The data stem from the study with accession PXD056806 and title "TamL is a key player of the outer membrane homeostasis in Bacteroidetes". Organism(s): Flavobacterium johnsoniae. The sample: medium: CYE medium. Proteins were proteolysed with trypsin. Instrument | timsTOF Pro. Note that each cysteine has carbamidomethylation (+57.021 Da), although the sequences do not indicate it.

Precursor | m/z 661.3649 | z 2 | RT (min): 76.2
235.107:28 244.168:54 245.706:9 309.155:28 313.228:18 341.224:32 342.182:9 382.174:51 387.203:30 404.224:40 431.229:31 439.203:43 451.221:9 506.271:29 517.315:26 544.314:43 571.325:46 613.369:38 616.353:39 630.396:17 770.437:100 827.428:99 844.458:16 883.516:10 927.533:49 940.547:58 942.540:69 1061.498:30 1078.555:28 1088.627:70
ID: AYFGLNLLADPK
Assignment confidence: 0.90
Not ruled out: -
Chemical formula: C63H96N14O17
Monoisotopic mass: 1320.7078 Da
Precursor error: +5.6 ppm
Matched intensity: 36%
Cleavages seen: 5 of 11
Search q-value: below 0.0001
Protein match: ATP-binding protein (Fjoh_3012, A5FFI7)
Species: Flavobacterium johnsoniae
Observed mass: 1320.715 Da
Order not fixed by the main ion series: A1-Y2, N6-D10, P11-K12
Annotated peaks:
ion	m/z
y7	770.437
y9	940.547
y2	244.168
b3	382.174
b4	439.203
y10++	544.314
b2	235.107
b10	1078.555
y8	883.516